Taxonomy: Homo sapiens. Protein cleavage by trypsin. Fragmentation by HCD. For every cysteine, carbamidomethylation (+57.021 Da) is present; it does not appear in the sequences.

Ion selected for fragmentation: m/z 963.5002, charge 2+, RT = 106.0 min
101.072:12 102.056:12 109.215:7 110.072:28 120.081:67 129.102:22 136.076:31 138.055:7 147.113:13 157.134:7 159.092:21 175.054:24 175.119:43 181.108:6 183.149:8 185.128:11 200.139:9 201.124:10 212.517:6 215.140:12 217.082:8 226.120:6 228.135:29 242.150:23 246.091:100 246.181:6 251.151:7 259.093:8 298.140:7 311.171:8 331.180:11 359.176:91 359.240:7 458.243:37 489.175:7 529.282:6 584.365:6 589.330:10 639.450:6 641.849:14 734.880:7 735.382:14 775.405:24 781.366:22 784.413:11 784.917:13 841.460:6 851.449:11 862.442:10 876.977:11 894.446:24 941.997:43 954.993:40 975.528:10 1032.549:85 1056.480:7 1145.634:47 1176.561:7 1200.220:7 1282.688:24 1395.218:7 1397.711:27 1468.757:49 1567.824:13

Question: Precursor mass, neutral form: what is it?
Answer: Take the m/z, subtract 1.00728, multiply what remains by 2, and you get 1924.986 Da.

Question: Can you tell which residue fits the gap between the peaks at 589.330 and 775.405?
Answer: Gap of 186.075 observed, consistent with residue mass 186.079 for tryptophan (W).

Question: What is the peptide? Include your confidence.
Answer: [Carbamyl]-MAIVADHLGLSWTELAR
Assignment confidence: confident

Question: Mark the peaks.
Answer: 102.056 imm E, 110.072 imm H, 157.134 internal AI-CO, 159.092 imm W, 175.054 b1, 175.119 y1, 185.128 internal AI, 201.124 internal LS, 246.091 b2, 251.151 internal HL, 331.180 a3, 359.176 b3, 359.240 y3, 458.243 b4, 529.282 b5, 589.330 y5, 641.849 y11^2+, 734.880 y13^2+, 775.405 y6, 781.366 b7, 784.413 y14^2+, 784.917 y14^2+ iso1, 862.442 y7, 894.446 b8, 954.993 prec-NH3^2+, 975.528 y8, 1032.549 y9, 1145.634 y10, 1282.688 y11, 1397.711 y12, 1468.757 y13, 1567.824 y14

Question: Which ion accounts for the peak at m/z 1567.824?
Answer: The ion at m/z 1567.824 is y14, corresponding to the last 14 residues (VADHLGLSWTELAR), charge 1+.

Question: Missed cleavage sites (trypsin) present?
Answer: There are none.